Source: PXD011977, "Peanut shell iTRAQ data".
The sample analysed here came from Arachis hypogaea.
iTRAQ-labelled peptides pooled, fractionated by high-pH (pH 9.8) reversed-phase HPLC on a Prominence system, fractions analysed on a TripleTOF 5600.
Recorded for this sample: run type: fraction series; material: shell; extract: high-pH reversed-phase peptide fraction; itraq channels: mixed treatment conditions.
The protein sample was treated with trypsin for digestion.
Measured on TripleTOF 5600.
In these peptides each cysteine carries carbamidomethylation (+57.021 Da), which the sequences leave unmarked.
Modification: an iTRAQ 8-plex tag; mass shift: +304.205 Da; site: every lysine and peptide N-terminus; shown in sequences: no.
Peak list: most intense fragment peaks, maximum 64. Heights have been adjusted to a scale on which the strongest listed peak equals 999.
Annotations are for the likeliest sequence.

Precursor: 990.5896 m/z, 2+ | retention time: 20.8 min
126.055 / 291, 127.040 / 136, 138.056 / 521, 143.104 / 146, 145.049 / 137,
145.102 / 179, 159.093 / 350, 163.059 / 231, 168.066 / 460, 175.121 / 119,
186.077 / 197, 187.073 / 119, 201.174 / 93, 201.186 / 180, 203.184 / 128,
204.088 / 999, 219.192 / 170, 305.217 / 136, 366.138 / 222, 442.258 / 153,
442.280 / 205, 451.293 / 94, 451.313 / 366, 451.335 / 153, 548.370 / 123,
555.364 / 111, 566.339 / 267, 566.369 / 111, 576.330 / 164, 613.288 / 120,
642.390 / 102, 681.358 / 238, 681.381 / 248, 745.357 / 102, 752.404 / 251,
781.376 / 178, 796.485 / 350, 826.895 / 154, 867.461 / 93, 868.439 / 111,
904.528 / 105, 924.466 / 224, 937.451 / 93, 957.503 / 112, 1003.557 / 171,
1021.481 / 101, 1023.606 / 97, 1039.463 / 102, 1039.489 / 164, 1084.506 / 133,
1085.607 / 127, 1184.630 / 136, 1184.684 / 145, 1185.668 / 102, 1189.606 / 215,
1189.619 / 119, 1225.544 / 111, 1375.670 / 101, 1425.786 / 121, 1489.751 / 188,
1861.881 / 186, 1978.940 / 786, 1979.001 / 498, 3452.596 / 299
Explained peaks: 451.313 y(1); 796.485 y(4); 1023.606 y(6); 1425.786 y(10); 442.280 b(1); 555.364 b(2); 642.390 b(3); 1085.607 b(7)
Match: HLSLSDQVPTFK, probability 90%
PTMs: only the fixed ones
Elemental formula: C76[13C]14H146N22[15N]2O25
Theoretical neutral mass: 1979.1301 Da
Neutral mass: 1979.165 Da